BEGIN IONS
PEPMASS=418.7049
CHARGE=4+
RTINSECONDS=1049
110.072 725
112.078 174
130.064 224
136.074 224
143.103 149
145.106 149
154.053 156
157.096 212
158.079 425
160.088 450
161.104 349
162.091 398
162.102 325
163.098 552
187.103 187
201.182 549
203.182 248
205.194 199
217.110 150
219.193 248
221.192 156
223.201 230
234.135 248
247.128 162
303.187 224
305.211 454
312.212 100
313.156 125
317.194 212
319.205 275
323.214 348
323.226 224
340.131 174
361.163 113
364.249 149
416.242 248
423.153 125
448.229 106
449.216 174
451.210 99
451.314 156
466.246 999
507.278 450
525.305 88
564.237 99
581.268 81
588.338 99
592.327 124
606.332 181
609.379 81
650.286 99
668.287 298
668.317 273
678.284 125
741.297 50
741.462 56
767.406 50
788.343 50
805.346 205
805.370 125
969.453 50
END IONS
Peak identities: {"466.25": "y4", "581.27": "y5", "668.29": "y6", "805.37": "y7", "448.23": "y4-H2O", "449.22": "y4-NH3", "564.24": "y5-NH3", "650.29": "y6-H2O", "788.34": "y7-NH3", "423.15": "SDYG internal", "110.07": "Imm-H", "136.07": "Imm-Y", "305.21": "cleaved tag"}
Assignment: [iTRAQ8plex]-NFSDVHSDYGAR
ID confidence: probable
Lower-ranked matches: none
Modified residues: an iTRAQ 8-plex tag on the N-terminus; Intensity explained: 26%; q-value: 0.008; Measured neutral mass: 1670.790 Da; Stretches of unproven order: N1-V5, Y9-R12

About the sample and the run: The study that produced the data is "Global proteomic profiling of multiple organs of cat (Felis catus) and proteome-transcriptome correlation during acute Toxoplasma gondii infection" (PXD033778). Organism of origin: Felis catus. Conditions of this sample: time: 7 days post-infection. The enzyme used for digestion was trypsin. Measurements were performed with TripleTOF 5600 as the instrument.